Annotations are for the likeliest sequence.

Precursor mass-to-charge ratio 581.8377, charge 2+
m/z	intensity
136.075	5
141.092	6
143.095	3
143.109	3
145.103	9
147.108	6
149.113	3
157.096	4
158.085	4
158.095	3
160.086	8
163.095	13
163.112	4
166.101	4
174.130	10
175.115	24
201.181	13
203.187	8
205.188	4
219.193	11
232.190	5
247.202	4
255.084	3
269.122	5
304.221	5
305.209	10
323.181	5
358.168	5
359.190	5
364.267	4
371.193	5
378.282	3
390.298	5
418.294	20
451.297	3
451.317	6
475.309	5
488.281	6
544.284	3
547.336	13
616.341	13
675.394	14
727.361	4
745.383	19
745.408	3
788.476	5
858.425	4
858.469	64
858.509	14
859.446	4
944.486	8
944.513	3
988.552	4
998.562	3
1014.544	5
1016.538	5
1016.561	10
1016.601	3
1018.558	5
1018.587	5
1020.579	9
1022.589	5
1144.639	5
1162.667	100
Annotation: y1 175.115, tag ion 305.209, y3-NH3 358.168, a1 390.298, b1 418.294, y4 488.281, b2 547.336, y5 616.341, b3 675.394, y6-H2O 727.361, y6 745.383, b4 788.476, b6 988.552, prec 1162.667
Leading candidate: [iTRAQ8plex]-LEQIAER
Match probability: 0.99
Alternatives: nothing close
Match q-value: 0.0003
Protein match: Chemotaxis protein CheA (TEU_11690, A0A097QWR1)
Residues: 431-437
Taxon: Thermococcus eurythermalis
Observed mass: 1161.661 Da
Order not shown by the fragments: A5-E6

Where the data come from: Sample organism: Thermococcus eurythermalis. The sample: strain: A501; material: cells; medium: Thermococcales rich medium; genome: CP008887-CP008888. Proteolysis was carried out with trypsin. The spectra were recorded on TripleTOF 5600.